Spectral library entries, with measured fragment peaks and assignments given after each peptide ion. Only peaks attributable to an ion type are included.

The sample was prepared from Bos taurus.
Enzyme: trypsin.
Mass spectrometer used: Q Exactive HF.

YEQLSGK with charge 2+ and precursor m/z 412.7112
84.081 | 0.03 [immonium K-NH3]
86.097 | 0.12 [immonium L/I]
101.072 | 0.06 [immonium Q]
102.056 | 0.05 [immonium E]
129.102 | 0.11 [y1-H2O]
136.076 | 1.00 [immonium Y]
147.113 | 0.06 [y1]
186.125 | 0.03 [y2-H2O]
204.134 | 0.07 [y2]
265.119 | 0.38 [a2]
291.168 | 0.23 [y3]
293.114 | 0.08 [b2]
404.252 | 0.09 [y4]
421.176 | 0.03 [b3]
514.300 | 0.07 [y5-H2O]
515.284 | 0.15 [y5-NH3]
532.315 | 0.16 [y5]
643.342 | 0.05 [y6-H2O]
661.351 | 0.14 [y6]
Assignment confidence: high

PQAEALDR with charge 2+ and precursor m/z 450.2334
70.066 | 1.00 [immonium P]
86.097 | 0.07 [immonium L/I]
101.071 | 0.03 [immonium Q]
102.055 | 0.01 [immonium E]
112.087 | 0.01 [immonium R-NH3]
175.119 | 0.19 [y1]
198.124 | 0.14 [a2]
200.102 | 0.01 [int(QA)]
226.118 | 0.35 [b2]
273.120 | 0.01 [y2-NH3]
290.146 | 0.03 [y2]
297.155 | 0.06 [b3]
392.701 | 0.11 [y7-H2O^2]
403.229 | 0.04 [y3]
426.195 | 0.02 [b4]
441.719 | 0.15 [precursor-NH3^2]
474.267 | 0.11 [y4]
585.300 | 0.01 [y5-H2O]
603.308 | 0.08 [y5]
674.346 | 0.37 [y6]
784.387 | 0.02 [y7-H2O]
785.378 | 0.07 [y7-NH3]
802.404 | 0.11 [y7]
Assignment confidence: high